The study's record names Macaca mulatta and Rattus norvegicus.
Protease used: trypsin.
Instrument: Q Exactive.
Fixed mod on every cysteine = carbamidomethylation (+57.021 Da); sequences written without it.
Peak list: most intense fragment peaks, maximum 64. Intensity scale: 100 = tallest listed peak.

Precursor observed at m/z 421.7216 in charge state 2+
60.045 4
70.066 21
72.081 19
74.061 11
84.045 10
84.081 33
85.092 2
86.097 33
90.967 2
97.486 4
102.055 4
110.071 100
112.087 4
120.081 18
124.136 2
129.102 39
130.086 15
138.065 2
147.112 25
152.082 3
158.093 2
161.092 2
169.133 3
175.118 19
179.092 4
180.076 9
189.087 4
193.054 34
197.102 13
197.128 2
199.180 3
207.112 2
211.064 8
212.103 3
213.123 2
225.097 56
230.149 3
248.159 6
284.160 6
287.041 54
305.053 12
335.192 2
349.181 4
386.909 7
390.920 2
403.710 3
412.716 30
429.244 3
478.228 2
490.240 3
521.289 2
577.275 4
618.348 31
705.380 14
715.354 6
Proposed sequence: HSPVSSTK, probability 0.99
PTMs: none
Mass error: -0.9 ppm
Backbone bonds with an ion: 6 of 7
Observed mass: 841.429 Da
Peak assignments: y1 (147.112), y2 (248.159), y3 (335.192), y5 (521.289), y6 (618.348), y7 (705.380), b2 (225.097), y1-H2O (129.102), y1-NH3 (130.086), y2-H2O (230.149), b5-H2O (490.240), b6-H2O (577.275), a2 (197.102), p-H2O++ (412.716), ST-CO internal (161.092), PV-CO internal (169.133), ST internal (189.087), PV internal (197.128), SPV internal (284.160), imm S (60.045), imm P (70.066), imm V (72.081), imm T (74.061), imm K-NH3 (84.081), imm H (110.071)